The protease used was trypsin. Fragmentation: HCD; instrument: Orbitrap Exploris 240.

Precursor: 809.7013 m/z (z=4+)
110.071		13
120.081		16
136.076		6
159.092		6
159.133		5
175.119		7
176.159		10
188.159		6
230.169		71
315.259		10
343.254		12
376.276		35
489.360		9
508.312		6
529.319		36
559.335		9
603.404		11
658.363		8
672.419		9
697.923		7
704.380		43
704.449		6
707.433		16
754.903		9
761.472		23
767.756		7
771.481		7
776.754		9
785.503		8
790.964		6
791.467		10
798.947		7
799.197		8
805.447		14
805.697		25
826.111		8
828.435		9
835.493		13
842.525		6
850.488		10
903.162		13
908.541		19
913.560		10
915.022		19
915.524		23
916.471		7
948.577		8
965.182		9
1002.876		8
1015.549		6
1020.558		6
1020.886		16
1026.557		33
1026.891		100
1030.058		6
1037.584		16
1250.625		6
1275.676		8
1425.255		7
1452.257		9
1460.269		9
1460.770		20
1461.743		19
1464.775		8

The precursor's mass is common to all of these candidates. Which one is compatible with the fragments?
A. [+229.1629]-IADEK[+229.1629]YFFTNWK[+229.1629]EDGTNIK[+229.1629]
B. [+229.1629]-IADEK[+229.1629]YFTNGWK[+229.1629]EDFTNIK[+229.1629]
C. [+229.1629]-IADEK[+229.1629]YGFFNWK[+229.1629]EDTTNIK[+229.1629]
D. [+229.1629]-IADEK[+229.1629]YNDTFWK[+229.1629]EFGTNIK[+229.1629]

D
The matched b and y ions number 12 for A, 11 for B, 11 for C and 20 for D.

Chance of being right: 0.99
Fragment ions:
230.169  tag ion
704.380  b(8)++
529.319  b(3)+
376.276  y(1)+
805.697  p-NH3++++ isotope
761.472  y(5)+
915.524  y(11)++ isotope
915.022  y(11)++
908.541  y(6)+
1037.584  y(7)+
120.081  immonium F
805.447  p-NH3++++
903.162  y(16)+++
343.254  b(1)+
603.404  y(3)+
791.467  y(9)++ isotope
315.259  a(1)+
965.182  y(18)+++
489.360  y(2)+
776.754  b(13)+++
828.435  b(10)++
754.903  b(9)++
658.363  b(4)+
697.923  y(8)++
136.076  immonium Y
704.449  y(4)+
790.964  y(9)++
1020.558  y(7)-NH3+
508.312  b(5)++
159.092  immonium W